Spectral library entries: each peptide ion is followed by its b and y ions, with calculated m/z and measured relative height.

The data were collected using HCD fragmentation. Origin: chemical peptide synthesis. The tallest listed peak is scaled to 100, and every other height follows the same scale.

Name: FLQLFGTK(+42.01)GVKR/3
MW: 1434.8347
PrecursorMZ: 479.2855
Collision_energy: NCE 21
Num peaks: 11
261.160 17 b2
389.218 9 b3
394.243 10 y7²⁺
459.304 1 y4
467.777 25 y8²⁺
502.302 2 b4
524.319 41 y9²⁺
588.348 100 y10²⁺
644.890 12 y11²⁺
787.478 2 y7
934.547 2 y8

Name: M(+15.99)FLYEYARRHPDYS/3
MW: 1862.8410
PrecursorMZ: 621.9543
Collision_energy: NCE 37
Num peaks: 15
106.050 5 y1
269.113 9 y2
295.111 18 b2
408.195 10 b3
465.731 2 y7²⁺
481.193 18 y4
501.249 2 y8²⁺
582.781 27 y9²⁺
618.252 8 y5
623.805 3 b9²⁺
647.302 23 y10²⁺
728.834 100 y11²⁺
774.353 7 y6
785.376 73 y12²⁺
858.910 23 y13²⁺

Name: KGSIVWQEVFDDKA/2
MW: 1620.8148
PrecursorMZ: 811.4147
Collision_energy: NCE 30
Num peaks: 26
186.124 18 b2
218.150 100 y2
273.156 18 b3
333.177 100 y3
386.240 53 b4
400.227 5 b7²⁺
448.204 55 y4
464.748 10 b8²⁺
485.308 93 b5
514.282 3 b9²⁺
595.272 73 y5
671.388 53 b6
694.341 33 y6
766.891 10 b13²⁺
799.446 40 b7
823.383 33 y7
928.489 63 b8
951.442 28 y8
1027.557 70 b9
1137.521 75 y9
1174.625 33 b10
1236.589 33 y10
1289.652 43 b11
1349.674 3 y11
1404.679 33 b12
1493.727 5 y13

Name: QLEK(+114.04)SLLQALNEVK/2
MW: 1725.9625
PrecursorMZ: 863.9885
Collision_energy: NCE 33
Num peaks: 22
147.113 18 y1
242.150 17 b2
246.181 31 y2
371.193 16 b3
375.224 10 y3
489.267 40 y4
602.351 25 y5
613.330 4 b4
673.388 54 y6
678.896 11 y11²⁺
700.362 2 b5
743.417 9 y12²⁺
799.959 3 y13²⁺
801.446 52 y7
813.446 6 b6
914.531 69 y8
926.531 5 b7
1027.615 42 y9
1114.647 100 y10
1238.710 2 b10
1356.785 22 y11
1485.827 19 y12

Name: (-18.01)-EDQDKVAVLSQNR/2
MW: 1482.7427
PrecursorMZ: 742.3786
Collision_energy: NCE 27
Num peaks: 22
175.119 4 y1
227.066 1 b2
289.162 3 y2
355.125 7 b3
417.220 4 y3
470.152 8 b4
504.252 29 y4
507.806 21 y9²⁺
565.320 5 y10²⁺
598.247 10 b5
617.337 47 y5
629.349 16 y11²⁺
697.315 44 b6
716.405 32 y6
768.352 19 b7
787.442 100 y7
867.421 14 b8
886.510 47 y8
980.505 6 b9
1014.605 3 y9
1067.537 1 b10
1129.632 2 y10

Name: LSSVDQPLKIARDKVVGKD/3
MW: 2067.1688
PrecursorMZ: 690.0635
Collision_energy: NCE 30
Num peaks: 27
134.045 11 y1
201.123 53 b2
262.140 15 y2
288.155 11 b3
319.161 32 y3
387.224 2 b4
418.230 21 y4
502.251 9 b5
517.298 15 y5
550.825 4 y10²⁺
614.872 4 y11²⁺
630.309 4 b6
645.393 9 y6
671.414 6 y12²⁺
719.941 81 y13²⁺
776.446 9 b14²⁺
783.970 49 y14²⁺
825.981 4 b15²⁺
841.483 100 y15²⁺
875.515 11 b16²⁺
891.018 32 y16²⁺
934.534 87 y17²⁺
978.050 64 y18²⁺
987.558 4 y9
1100.642 6 y10
1228.737 4 y11
1438.874 4 y13

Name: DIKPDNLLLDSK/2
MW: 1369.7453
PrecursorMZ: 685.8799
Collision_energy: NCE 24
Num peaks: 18
147.113 2 y1
229.118 4 b2
234.145 21 y2
349.172 5 y3
357.213 5 b3
462.256 5 y4
507.777 4 y9²⁺
569.293 2 b5
571.824 70 y10²⁺
575.340 4 y5
628.366 48 y11²⁺
796.420 2 b7
802.467 4 y7
909.504 4 b8
1014.547 100 y9
1022.588 4 b9
1137.615 12 b10
1142.642 5 y10

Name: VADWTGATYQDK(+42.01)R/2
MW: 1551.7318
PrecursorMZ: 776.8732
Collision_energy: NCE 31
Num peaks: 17
171.113 10 b2
175.119 7 y1
286.140 28 b3
345.224 35 y2
460.251 9 y3
472.219 4 b4
573.267 4 b5
588.310 13 y4
630.288 1 b6
751.373 25 y5
852.421 38 y6
923.458 21 y7
980.480 100 y8
1081.527 80 y9
1267.607 12 y10
1382.634 10 y11
1453.671 3 y12

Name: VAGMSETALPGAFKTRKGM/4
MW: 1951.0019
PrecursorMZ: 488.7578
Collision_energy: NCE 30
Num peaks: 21
150.058 2 y1
171.113 5 b2
228.134 3 b3
364.871 15 y10³⁺
434.247 2 y7²⁺
469.766 4 y8²⁺
491.276 1 y4
498.276 10 y9²⁺
546.803 100 y10²⁺
592.324 4 y5
603.345 11 y11²⁺
638.863 8 y12²⁺
676.297 2 b7
689.387 7 y13²⁺
720.419 3 y6
747.334 3 b8
753.909 1 y14²⁺
797.424 3 y15²⁺
867.487 2 y7
995.545 2 y9
1092.598 3 y10

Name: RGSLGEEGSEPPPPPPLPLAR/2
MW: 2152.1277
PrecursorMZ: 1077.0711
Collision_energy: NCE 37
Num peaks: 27
175.119 39 y1
246.156 4 y2
414.246 3 b4
456.293 16 y4
501.728 3 b10²⁺
550.254 12 b11²⁺
576.350 4 y11²⁺
598.781 12 b12²⁺
600.310 16 b6
647.307 12 b13²⁺
666.430 5 y6
695.833 5 b14²⁺
729.353 16 b7
763.482 12 y7
786.374 7 b8
860.535 20 y8
873.406 9 b9
1002.449 96 b10
1054.641 14 y10
1099.501 10 b11
1151.693 100 y11
1196.554 7 b12
1280.736 3 y12
1293.607 9 b13
1424.790 11 y14
1553.832 6 y15
1697.849 6 b17

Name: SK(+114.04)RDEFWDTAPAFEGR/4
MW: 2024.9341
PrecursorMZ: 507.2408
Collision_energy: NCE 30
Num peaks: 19
175.119 4 y1
232.140 16 y2
254.629 5 y4²⁺
338.674 86 y6²⁺
361.183 16 y3
439.212 5 b6²⁺
486.278 1 b3
508.251 52 y4
532.251 15 b7²⁺
579.289 57 y5
589.765 25 b8²⁺
640.289 26 b9²⁺
675.807 21 b10²⁺
676.341 100 y6
724.334 3 b11²⁺
730.348 6 b5
877.416 17 b6
1063.496 7 b7
1178.522 3 b8

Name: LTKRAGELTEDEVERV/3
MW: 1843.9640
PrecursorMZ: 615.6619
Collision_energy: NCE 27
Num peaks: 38
118.086 2 y1
215.139 25 b2
250.171 1 b4²⁺
251.653 1 y4²⁺
274.187 16 y2
314.200 2 b6²⁺
316.174 1 y5²⁺
373.688 3 y6²⁺
378.722 17 b7²⁺
403.230 38 y3
435.264 42 b8²⁺
438.209 5 y7²⁺
485.788 50 b9²⁺
488.733 14 y8²⁺
499.335 3 b4
502.298 49 y4
545.275 5 y9²⁺
550.309 54 b10²⁺
570.372 2 b5
607.822 57 b11²⁺
627.394 4 b6
631.341 48 y5
672.344 27 b12²⁺
721.878 7 b13²⁺
746.368 100 y6
751.876 8 y13²⁺
756.436 33 b7
786.399 5 b14²⁺
815.923 36 y14²⁺
864.450 2 b15²⁺
866.447 32 y15²⁺
869.520 24 b8
875.411 66 y7
970.568 7 b9
976.458 39 y8
1089.542 4 y9
1099.611 4 b10
1214.638 2 b11

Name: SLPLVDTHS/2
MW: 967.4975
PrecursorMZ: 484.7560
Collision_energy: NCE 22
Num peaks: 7
201.123 7 b2
344.156 1 y3
384.698 100 y7²⁺
459.183 2 y4
558.252 5 y5
671.336 2 y6
768.389 21 y7